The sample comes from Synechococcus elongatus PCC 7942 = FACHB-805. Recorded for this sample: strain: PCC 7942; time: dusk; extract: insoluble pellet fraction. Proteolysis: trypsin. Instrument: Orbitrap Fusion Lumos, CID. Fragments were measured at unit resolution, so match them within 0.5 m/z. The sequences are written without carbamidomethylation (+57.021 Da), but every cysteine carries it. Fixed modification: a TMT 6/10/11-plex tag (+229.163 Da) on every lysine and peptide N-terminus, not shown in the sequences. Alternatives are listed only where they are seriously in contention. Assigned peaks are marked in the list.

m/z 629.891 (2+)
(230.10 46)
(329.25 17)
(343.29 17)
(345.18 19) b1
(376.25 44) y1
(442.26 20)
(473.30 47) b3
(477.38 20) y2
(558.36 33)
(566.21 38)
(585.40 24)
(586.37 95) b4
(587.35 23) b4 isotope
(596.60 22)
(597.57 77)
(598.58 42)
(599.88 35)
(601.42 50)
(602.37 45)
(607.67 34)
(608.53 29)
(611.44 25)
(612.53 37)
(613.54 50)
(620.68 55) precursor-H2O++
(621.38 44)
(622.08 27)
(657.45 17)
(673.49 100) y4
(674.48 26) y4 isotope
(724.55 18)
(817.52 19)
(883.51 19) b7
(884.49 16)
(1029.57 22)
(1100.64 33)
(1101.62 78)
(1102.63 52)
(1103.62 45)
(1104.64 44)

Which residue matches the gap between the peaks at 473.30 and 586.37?
Difference 113.07, in line with leucine or isoleucine (L/I) (residue mass 113.08).

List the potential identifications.
DAGLPVTK
Conf.: high, 99%
Other possibilities: none close